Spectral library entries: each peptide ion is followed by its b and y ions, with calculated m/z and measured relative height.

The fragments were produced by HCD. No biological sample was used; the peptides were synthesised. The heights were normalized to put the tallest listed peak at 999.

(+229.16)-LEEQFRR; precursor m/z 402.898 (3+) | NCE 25
166.11|20 [y2++]
175.12|589 [y1]
239.65|70 [y3++]
303.68|929 [y4++]
331.22|30 [y2]
343.25|539 [b1]
368.20|949 [y5++]
432.72|110 [y6++]
472.30|999 [b2]
478.29|70 [y3]
516.79|579 [b6++]
601.34|699 [b3]
606.35|10 [y4]
729.40|140 [b4]
735.39|10 [y5]
876.47|50 [b5]

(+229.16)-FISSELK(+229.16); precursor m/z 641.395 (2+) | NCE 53
376.28|320 [y1]
377.24|999 [b1]
489.36|140 [y2]
490.32|210 [b2]
577.35|170 [b3]
618.40|40 [y3]
664.39|70 [b4]
705.43|30 [y4]
792.47|50 [y5]
793.43|60 [b5]

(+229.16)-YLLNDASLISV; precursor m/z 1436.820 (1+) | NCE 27
393.23|90 [b1]
506.32|140 [b2]
619.40|210 [b3]
733.44|120 [b4]
818.43|10 [y8]
848.47|509 [b5]
919.51|300 [b6]
1006.54|390 [b7]
1044.59|20 [y10]
1119.62|629 [b8]
1232.71|999 [b9]
1319.74|230 [b10]

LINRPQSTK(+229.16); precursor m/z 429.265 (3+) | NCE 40
227.18|50 [b2]
376.28|450 [y1]
395.24|180 [y5++]
473.29|70 [y6++]
477.32|270 [y2]
530.31|999 [y7++]
564.36|549 [y3]
586.85|539 [y8++]
692.41|160 [y4]
789.47|669 [y5]

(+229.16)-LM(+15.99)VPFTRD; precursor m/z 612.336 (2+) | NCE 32
290.15|90 [y2]
343.25|759 [b1]
391.19|70 [y3]
490.29|340 [b2]
545.82|999 [b7++]
589.36|779 [b3]
635.31|599 [y5]
734.38|240 [y6]
833.48|250 [b5]
881.42|230 [y7]
934.53|120 [b6]

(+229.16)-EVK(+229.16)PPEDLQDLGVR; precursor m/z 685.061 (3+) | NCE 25
175.12|80 [y1]
331.21|20 [y3]
359.21|50 [b1]
408.27|180 [b3++]
444.29|599 [y4]
456.80|20 [b4++]
458.28|30 [b2]
559.32|10 [y5]
569.85|90 [b6++]
619.82|30 [y11++]
627.36|450 [b7++]
687.38|10 [y6]
747.93|30 [b9++]
800.46|190 [y7]
805.45|999 [b10++]
815.54|30 [b3]
847.99|50 [y13++]
861.99|60 [b11++]
890.50|100 [b12++]
915.49|50 [y8]
940.03|90 [b13++]
1141.58|20 [y10]
1238.64|70 [y11]

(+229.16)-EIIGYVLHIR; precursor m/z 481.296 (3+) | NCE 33
175.12|140 [y1]
213.13|240 [y3++]
269.68|250 [y4++]
288.20|180 [y2]
319.21|130 [y5++]
359.21|190 [b1]
400.74|60 [y6++]
425.26|679 [y3]
429.25|60 [y7++]
472.30|599 [b2]
485.80|20 [y8++]
538.35|999 [y4]
577.84|10 [b8++]
585.38|180 [b3]
637.41|400 [y5]
642.40|979 [b4]
800.48|100 [y6]
805.47|619 [b5]
857.50|240 [y7]
904.53|180 [b6]
970.58|10 [y8]
1017.62|40 [b7]

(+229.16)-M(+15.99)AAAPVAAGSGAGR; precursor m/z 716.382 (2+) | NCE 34
175.12|160 [y1]
232.14|30 [y2]
360.20|60 [y4]
377.21|310 [b1]
447.23|50 [y5]
448.24|170 [b2]
504.25|70 [y6]
519.28|220 [b3]
575.29|90 [y7]
590.32|400 [b4]
646.33|130 [y8]
745.40|40 [y9]
786.44|90 [b6]
842.45|999 [y10]
857.48|80 [b7]
913.48|380 [y11]
928.51|40 [b8]
984.52|330 [y12]
985.53|160 [b9]
1055.56|509 [y13]
1129.59|20 [b11]

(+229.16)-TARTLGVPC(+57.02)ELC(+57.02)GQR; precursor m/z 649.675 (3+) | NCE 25
175.12|330 [y1]
279.68|100 [b3++]
330.21|80 [b4++]
360.20|30 [y3]
386.75|40 [b5++]
415.26|90 [b6++]
464.79|659 [b7++]
510.22|999 [y8++]
513.32|70 [b8++]
520.23|80 [y4]
593.33|170 [b9++]
633.31|330 [y5]
657.86|539 [b10++]
714.40|380 [b11++]
762.36|130 [y6]
794.41|270 [b12++]
808.90|40 [y14++]
822.92|170 [b13++]
886.95|460 [b14++]
922.39|160 [y7]
928.58|300 [b7]
1019.44|779 [y8]
1175.53|50 [y10]
1288.61|40 [y11]

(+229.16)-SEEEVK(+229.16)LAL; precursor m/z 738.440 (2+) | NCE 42
132.10|10 [y1]
203.14|20 [y2]
317.20|360 [b1]
446.24|420 [b2]
575.29|450 [b3]
580.34|90 [y8++]
580.83|739 [b6++]
637.37|280 [b7++]
672.89|170 [b8++]
673.48|230 [y4]
704.33|999 [b4]
772.55|130 [y5]
803.40|480 [b5]
901.59|60 [y6]
1030.63|40 [y7]
1159.68|50 [y8]
1160.66|30 [b6]

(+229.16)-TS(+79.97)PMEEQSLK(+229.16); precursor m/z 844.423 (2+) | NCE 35
331.22|360 [b1]
376.28|999 [y1]
489.36|300 [y2]
498.22|250 [b2]
576.39|460 [y3]
704.45|230 [y4]
833.49|280 [y5]
855.35|70 [b5]
962.54|160 [y6]
1093.58|80 [y7]
1190.63|779 [y8]

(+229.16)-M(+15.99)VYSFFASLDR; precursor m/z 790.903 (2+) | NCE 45
175.12|999 [y1]
290.15|70 [y2]
354.69|10 [y6++]
377.21|100 [b1]
403.23|90 [y3]
476.27|40 [b2]
490.26|60 [y4]
561.30|60 [y5]
639.34|20 [b3]
708.37|60 [y6]
726.37|40 [b4]
855.44|90 [y7]
873.44|30 [b5]
942.47|50 [y8]
1105.53|50 [y9]
1204.60|40 [y10]

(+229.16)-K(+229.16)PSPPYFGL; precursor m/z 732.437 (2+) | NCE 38
132.10|30 [y1]
189.12|70 [y2]
336.19|50 [y3]
434.79|150 [b4++]
483.31|90 [b5++]
564.84|999 [b6++]
587.43|519 [b1]
596.31|60 [y5]
638.38|280 [b7++]
666.89|200 [b8++]
684.48|20 [b2]
693.36|450 [y6]
771.51|180 [b3]
877.45|50 [y8]
1128.68|60 [b6]

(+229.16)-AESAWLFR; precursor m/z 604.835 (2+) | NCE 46
175.12|669 [y1]
301.21|180 [b1]
322.19|120 [y2]
430.25|300 [b2]
435.27|70 [y3]
517.28|699 [b3]
588.32|999 [b4]
621.35|60 [y4]
692.39|40 [y5]
774.40|250 [b5]
779.42|130 [y6]
887.48|40 [b6]
908.46|40 [y7]